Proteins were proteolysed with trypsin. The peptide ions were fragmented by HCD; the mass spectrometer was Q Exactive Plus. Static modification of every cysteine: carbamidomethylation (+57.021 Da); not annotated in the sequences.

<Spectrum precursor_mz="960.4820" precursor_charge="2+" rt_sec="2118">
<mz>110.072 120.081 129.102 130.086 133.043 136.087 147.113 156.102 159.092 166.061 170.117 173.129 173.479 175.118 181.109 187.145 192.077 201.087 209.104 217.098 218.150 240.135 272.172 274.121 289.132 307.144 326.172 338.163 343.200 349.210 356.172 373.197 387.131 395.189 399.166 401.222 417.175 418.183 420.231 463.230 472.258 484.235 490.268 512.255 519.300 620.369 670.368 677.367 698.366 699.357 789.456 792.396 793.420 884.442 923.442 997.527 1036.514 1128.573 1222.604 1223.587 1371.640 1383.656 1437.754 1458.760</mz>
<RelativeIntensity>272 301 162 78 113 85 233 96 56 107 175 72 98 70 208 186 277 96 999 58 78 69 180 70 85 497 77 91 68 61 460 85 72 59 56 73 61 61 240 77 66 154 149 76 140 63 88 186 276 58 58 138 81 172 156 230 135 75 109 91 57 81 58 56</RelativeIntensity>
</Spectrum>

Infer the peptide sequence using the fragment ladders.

With a charge of 2+, the precursor at m/z 960.4820 amounts to 1918.949 Da as a neutral molecule.

y fragments, read from the C-terminus, starting with one water and one proton (19.018):
y1 147.113: +128.095 = K
y2 307.144: +160.031 = C(+57.02)
y3 420.231: +113.087 = L/I
y4 519.300: +99.069 = V
y6 677.367: +158.067 = a gap, perhaps A + S, or G + T
y7 792.396: +115.029 = D
y8 923.442: +131.046 = M
y9 1036.514: +113.072 = L/I
y10 1222.604: +186.090 = W
Difference between MH+ and the last y ion: 697.35 = a gap that this step does not resolve

b series (read from the N-terminus; start 1.007, a proton):
b2 209.104: +208.097 = a gap, perhaps A + H
b3 356.172: +147.068 = F
b4 484.235: +128.063 = Q
b(n) 698.366: +214.131 = a gap, perhaps L/I + T
b(n) 884.442: +186.076 = W
b(n) 997.527: +113.085 = L/I
b(n) 1128.573: +131.046 = M

Partial sequence: (208.097 Da)FQ(214.131 Da)WLMD(158.067 Da)VLCK. L is written for L/I.

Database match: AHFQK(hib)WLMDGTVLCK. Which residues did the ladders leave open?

AH accounts for the 208.097 gap (calc. 208.096).
K(hib) accounts for the 214.131 gap (calc. 214.132).
GT accounts for the 158.067 gap (calc. 158.069).
The peptide's calculated mass is 1918.943 Da.

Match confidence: good, 90%
Ion assignments: [(147.113, "y1"), (307.144, "y2"), (420.231, "y3"), (519.300, "y4"), (677.367, "y6"), (792.396, "y7"), (923.442, "y8"), (1036.514, "y9"), (1222.604, "y10"), (209.104, "b2"), (356.172, "b3"), (484.235, "b4"), (698.366, "b5"), (884.442, "b6"), (997.527, "b7"), (1128.573, "b8"), (129.102, "y1-H2O"), (130.086, "y1-NH3"), (289.132, "y2-H2O"), (338.163, "b3-H2O"), (490.268, "b7-H2O^2"), (1383.656, "b11-H2O"), (181.109, "a2"), (670.368, "a5"), (274.121, "int. LC"), (343.200, "int. QK(hib)"), (401.222, "int. K(hib)W"), (110.072, "Imm-H"), (120.081, "Imm-F"), (133.043, "Imm-C(cam)"), (159.092, "Imm-W")]